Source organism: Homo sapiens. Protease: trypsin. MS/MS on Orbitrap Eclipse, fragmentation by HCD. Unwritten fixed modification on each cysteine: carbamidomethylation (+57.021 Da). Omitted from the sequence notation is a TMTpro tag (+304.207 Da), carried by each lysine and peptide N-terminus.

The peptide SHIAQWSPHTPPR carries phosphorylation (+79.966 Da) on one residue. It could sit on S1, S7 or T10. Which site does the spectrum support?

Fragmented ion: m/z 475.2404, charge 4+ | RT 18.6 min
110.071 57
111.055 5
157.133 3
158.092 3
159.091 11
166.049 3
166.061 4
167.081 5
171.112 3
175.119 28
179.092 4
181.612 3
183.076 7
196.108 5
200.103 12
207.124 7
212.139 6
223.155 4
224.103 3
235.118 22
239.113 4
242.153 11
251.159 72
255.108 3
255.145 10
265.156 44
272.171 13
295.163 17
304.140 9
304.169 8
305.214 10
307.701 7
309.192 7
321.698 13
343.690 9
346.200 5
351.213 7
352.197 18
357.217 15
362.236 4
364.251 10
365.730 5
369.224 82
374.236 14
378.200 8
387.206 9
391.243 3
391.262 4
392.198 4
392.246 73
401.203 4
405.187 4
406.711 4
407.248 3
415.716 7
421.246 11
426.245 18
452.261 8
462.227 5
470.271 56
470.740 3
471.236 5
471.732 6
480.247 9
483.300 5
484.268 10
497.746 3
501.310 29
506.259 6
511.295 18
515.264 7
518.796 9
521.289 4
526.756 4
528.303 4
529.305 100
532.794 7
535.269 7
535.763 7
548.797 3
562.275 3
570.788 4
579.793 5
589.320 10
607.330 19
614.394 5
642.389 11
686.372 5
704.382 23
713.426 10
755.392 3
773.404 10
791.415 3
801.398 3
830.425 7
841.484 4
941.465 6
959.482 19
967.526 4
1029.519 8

S7, not T10, is consistent with y4 at 470.271, y5 at 607.330 and y6 at 704.382. On the basis of b2++ at 265.156, b1 at 392.246 and b2 at 529.305, the site that fits is S7, not S1. S7 carries the modification: SHIAQWS(ph)PHTPPR.

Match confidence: near certain, 99%
Peak identities:
y1	175.119
y2	272.171
y3	369.224
y4	470.271
y5	607.330
y5++	304.169
y6	704.382
b1	392.246
b2	529.305
b2++	265.156
b3	642.389
b3++	321.698
b4	713.426
b4++	357.217
b5	841.484
b5++	421.246
y1-NH3	158.092
y2-NH3	255.145
y3-H2O	351.213
y3-NH3	352.197
y4-H2O	452.261
y5-H2O	589.320
y5-H2O++	295.163
y6-H2O	686.372
y6-H2O++	343.690
y7-H3PO4	773.404
y7-H3PO4++	387.206
y8-H3PO4	959.482
y8-H3PO4++	480.247
y10-H3PO4++	579.793
b2-H2O	511.295
b7-H3PO4++	548.797
a1	364.251
a2	501.310
a3	614.394
parent-H2O++++	470.740
int(AQ)	200.103
int(PH-CO)	207.124
int(PH)	235.118
int(HT)	239.113
immonium H	110.071
immonium W	159.091
whole tag	305.214